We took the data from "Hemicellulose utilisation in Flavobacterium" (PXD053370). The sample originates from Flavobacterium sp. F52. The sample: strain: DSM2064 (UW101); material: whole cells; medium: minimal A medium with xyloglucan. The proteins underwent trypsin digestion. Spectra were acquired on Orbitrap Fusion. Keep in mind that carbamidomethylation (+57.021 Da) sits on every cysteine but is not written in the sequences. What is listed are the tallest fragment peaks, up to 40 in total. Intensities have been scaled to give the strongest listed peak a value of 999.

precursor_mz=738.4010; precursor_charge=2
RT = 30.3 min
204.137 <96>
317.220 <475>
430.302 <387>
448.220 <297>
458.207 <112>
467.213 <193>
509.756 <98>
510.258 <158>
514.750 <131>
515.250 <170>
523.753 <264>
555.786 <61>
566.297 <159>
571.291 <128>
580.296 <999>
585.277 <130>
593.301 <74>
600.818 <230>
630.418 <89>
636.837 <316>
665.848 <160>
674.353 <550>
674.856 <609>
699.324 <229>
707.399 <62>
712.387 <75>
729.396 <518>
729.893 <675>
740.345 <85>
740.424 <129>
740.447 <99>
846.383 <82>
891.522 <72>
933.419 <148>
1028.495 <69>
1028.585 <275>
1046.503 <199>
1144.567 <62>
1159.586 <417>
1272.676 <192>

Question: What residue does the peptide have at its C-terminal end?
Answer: Lysine, i.e. K.

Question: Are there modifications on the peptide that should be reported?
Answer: No reportable modification.

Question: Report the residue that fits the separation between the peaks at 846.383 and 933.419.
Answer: Gap: 87.036 | Match: serine (S) | Residue mass: 87.032

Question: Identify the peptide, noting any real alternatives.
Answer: KFGDHNFSILIGK
Estimated confidence: 99%
Other possibilities: -

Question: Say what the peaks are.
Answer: 204.14 y_2; 317.22 y_3; 430.30 y_4; 448.22 b_4; 458.21 b_8-18(2+); 467.21 b_8(2+); 514.75 b_9-18(2+); 515.25 b_9-17(2+); 523.75 b_9(2+); 571.29 b_10-18(2+); 580.30 b_10(2+); 585.28 b_5; 600.82 y_11(2+); 630.42 y_6; 636.84 b_11(2+); 665.85 y_12-17(2+); 674.35 y_12(2+); 674.86 y_12(2+) M+1; 699.32 b_6; 729.40 p-18(2+); 729.89 p-17(2+); 846.38 b_7; 891.52 y_8; 933.42 b_8; 1028.50 b_9-18; 1028.59 y_9; 1046.50 b_9; 1159.59 b_10; 1272.68 b_11

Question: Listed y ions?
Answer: y2, y3, y4, y6, y8, y9, y11 and y12.

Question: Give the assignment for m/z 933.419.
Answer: m/z 933.419 represents b_8, namely the first 8 residues (KFGDHNFS), charge 1+.